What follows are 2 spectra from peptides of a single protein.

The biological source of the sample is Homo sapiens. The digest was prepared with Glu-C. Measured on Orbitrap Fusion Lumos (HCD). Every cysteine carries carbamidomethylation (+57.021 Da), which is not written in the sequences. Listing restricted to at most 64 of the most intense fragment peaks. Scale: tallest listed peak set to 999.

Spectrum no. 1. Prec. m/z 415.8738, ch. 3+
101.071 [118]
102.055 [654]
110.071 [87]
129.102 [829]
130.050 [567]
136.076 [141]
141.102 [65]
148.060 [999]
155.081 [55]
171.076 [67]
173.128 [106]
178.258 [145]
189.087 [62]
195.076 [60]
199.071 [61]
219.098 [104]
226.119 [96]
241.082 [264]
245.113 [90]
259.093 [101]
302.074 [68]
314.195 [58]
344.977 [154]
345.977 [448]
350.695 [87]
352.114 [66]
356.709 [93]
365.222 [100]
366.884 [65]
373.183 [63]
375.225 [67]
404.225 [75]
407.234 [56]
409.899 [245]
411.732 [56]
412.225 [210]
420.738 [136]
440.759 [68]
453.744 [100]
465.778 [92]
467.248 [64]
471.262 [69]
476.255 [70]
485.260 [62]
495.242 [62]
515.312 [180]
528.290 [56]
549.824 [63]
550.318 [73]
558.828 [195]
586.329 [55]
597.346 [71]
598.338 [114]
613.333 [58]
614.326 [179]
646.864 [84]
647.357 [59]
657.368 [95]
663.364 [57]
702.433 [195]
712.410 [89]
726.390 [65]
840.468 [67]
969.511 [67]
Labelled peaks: 101.071 immonium Q | 102.055 immonium E | 130.050 y1-H2O | 148.060 y1 | 226.119 b2-H2O | 259.093 y2-H2O | 356.709 b6++ | 411.732 b7-H2O++ | 412.225 b7-NH3++ | 420.738 b7++ | 476.255 b8-H2O++ | 485.260 b8++ | 528.290 b4 | 712.410 b6 | 840.468 b7 | 969.511 b8
Best hit: DKQRLAQEEE
Chance of being right: 0.98
Competing matches: -

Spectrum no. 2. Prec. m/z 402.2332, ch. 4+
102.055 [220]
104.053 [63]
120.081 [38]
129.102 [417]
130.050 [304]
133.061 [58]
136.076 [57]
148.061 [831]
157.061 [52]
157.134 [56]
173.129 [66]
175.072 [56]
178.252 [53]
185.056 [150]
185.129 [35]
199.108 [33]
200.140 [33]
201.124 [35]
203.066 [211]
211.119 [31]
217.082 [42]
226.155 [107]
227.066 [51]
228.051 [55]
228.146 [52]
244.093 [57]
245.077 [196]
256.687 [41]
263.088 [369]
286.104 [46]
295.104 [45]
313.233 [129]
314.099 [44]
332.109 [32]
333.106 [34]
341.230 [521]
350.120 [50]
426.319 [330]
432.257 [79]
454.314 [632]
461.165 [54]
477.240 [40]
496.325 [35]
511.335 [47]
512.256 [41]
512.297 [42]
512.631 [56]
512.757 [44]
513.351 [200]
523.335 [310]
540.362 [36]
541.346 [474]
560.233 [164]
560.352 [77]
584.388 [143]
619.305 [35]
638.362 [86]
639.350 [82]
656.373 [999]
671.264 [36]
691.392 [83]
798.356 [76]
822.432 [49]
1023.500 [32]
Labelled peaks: 102.055 immonium E | 104.053 immonium M | 130.050 y1-H2O | 148.061 y1 | 200.140 b2 | 341.230 internal RLA | 432.257 y3 | 454.314 internal RLAI | 477.240 y7++ | 512.297 y12+++ | 512.631 y12+++ isotope | 523.335 b5-NH3 | 540.362 b5 | 560.352 y4 | 691.392 y5 | 822.432 y6
Best hit: AKRLAIMMMKKRE
Chance of being right: 0.99
Competing matches: -

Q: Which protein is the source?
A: Pescadillo homolog (PES1, O00541).

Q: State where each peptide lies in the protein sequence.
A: DKQRLAQEEE (520-529), AKRLAIMMMKKRE (532-544).

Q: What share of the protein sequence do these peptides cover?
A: The sequence coverage is 23 of 588 residues, equal to 4%.